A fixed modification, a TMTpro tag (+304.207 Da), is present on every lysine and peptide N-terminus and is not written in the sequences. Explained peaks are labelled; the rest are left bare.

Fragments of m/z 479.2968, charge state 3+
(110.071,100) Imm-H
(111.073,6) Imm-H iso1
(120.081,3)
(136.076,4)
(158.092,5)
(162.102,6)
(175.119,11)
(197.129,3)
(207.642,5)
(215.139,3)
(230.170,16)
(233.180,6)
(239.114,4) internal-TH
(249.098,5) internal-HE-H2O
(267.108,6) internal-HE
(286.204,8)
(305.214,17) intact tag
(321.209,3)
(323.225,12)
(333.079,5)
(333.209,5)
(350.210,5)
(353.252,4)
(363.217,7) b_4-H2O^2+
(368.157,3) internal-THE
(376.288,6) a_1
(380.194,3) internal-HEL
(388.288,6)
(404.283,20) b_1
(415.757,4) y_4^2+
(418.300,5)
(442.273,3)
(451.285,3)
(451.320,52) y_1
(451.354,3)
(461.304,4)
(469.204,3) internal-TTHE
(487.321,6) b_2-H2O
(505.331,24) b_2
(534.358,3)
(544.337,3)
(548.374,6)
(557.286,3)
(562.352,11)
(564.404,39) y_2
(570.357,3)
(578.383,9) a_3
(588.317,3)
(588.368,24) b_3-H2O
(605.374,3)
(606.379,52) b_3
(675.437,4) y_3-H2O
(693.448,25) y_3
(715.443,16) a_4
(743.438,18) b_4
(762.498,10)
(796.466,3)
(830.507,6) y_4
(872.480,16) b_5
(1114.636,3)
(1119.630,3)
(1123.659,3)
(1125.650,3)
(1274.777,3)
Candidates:
#1 VTTHELK: high, 98%
Monoisotopic mass: 1434.8692 Da | Precursor mass error: -0.4 ppm | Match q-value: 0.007 | Source protein: NEDD4-like E3 ubiquitin-protein ligase WWP2 (Wwp2, Q9DBH0) | Position in protein: 682-688

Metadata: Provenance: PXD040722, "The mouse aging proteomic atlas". Sample source (organism): Mus musculus. Conditions of this sample: strain: C57BL/6J; genotype: wild type; mixed in run: ages 6, 15, 24 and 30 months. The peptides come from proteins digested with trypsin. Instrument of acquisition: Orbitrap Fusion Lumos.